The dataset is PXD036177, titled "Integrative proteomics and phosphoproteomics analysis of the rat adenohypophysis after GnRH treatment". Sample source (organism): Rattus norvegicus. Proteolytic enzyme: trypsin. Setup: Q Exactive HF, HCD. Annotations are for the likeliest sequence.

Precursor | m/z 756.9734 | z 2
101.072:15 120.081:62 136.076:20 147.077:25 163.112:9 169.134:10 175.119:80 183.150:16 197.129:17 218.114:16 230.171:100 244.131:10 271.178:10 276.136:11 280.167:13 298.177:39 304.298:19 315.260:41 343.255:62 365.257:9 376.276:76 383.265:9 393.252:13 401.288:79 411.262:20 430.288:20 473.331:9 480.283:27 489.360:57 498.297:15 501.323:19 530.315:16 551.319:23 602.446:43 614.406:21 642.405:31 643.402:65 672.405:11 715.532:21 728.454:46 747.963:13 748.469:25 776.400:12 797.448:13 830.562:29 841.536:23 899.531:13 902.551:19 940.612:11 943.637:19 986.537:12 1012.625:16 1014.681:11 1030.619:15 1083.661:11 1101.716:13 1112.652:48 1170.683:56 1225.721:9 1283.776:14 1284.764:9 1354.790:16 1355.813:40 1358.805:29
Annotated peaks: 175.119 is y1; 230.171 is intact tag; 271.178 is y2-17; 315.260 is a1; 343.255 is b1; 393.252 is y7^2+; 401.288 is y3; 430.288 is b2; 473.331 is a3; 498.297 is y4-18; 501.323 is b3; 614.406 is b4; 672.405 is y6; 728.454 is b5; 747.963 is parent-18^2+; 748.469 is parent-17^2+; 841.536 is b6; 899.531 is y8; 940.612 is b7; 1012.625 is y9; 1083.661 is y10; 1112.652 is b9; 1170.683 is y11; 1225.721 is b10
ID: [TMT6plex]-ISALNIVGDLLR
Est. probability: 0.99
Formula: C65[13C]4H122N17[15N]O19 | Calculated monoisotopic mass: 1511.9238 Da | Matched intensity: 45% | Bonds covered: 10 of 11 | Stretches of unproven order: G8-D9